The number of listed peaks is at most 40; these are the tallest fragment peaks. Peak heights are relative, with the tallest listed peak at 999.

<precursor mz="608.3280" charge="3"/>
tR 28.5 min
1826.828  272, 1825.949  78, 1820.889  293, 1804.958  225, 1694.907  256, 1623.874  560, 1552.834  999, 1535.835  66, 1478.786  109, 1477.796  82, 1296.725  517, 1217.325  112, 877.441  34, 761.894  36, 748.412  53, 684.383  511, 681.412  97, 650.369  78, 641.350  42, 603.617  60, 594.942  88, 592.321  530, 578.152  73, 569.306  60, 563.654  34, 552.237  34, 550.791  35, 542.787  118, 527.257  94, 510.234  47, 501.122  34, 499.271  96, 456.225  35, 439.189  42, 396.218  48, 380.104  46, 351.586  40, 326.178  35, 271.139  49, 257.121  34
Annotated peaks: 681.412 -> y6; 499.271 -> y8^2+; 542.787 -> y9^2+; 592.321 -> y10^2+; 1296.725 -> y11; 684.383 -> y12^2+; 748.412 -> y13^2+; 1552.834 -> y14; 1623.874 -> y15; 1694.907 -> y16; 271.139 -> b4; 456.225 -> b6; 527.257 -> b7; 326.178 -> y3-NH3; 1477.796 -> y13-H2O; 1478.786 -> y13-NH3; 439.189 -> b6-NH3; 510.234 -> b7-NH3
Peptide candidates:
  GAAAGQAIVSC[Carbamidomethyl]RPQLPAR (high)
Molecular formula: C76H131N27O23S
Species: Caulobacter vibrioides
Precursor neutral mass: 1821.962 Da

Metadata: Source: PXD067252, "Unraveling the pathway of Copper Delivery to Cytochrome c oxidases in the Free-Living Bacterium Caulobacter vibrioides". The material is from Caulobacter vibrioides NA1000. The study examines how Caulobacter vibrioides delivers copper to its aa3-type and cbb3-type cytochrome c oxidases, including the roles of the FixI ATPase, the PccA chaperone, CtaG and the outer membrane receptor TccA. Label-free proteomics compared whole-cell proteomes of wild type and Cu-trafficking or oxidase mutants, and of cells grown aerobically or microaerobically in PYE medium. Sample conditions: strain: NA1000; material: whole cells. Proteolytic enzyme: trypsin. Analysis was carried out on timsTOF Pro.